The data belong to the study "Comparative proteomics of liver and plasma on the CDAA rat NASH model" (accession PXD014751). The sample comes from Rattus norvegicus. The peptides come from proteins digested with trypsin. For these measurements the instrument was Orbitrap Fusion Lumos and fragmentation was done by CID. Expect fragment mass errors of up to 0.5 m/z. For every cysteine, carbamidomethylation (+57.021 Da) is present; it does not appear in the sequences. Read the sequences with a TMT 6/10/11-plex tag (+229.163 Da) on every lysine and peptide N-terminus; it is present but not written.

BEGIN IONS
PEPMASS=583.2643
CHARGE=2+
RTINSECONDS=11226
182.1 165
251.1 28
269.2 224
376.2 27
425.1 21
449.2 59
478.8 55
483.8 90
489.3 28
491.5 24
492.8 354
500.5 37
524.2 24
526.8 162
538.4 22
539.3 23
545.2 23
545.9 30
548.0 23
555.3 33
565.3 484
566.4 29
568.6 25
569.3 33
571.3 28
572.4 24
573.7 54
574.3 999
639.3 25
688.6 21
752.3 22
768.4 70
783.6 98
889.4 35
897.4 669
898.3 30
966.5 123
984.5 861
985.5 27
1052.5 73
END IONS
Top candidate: FFDEESY (confidence 0.98)
PTMs: only the fixed ones
Molecular formula: C52[13C]4H73N8[15N]O18
Calculated mass: 1164.5178 Da
Intensity explained: 63%
Bond coverage: 5 of 6
Protein match: Translocon-associated protein subunit delta (Ssr4, Q07984)
Position in protein: 106-112
Measured neutral mass: 1164.514 Da
Assignments:
* 574.3 = prec-H2O++
* 984.5 = b6
* 897.4 = b5
* 269.2 = y2
* 182.1 = y1
* 966.5 = b6-H2O
* 768.4 = b4
* 898.3 = b5 isotope
* 251.1 = y2-H2O
* 985.5 = b6 isotope
* 639.3 = b3
* 524.2 = b2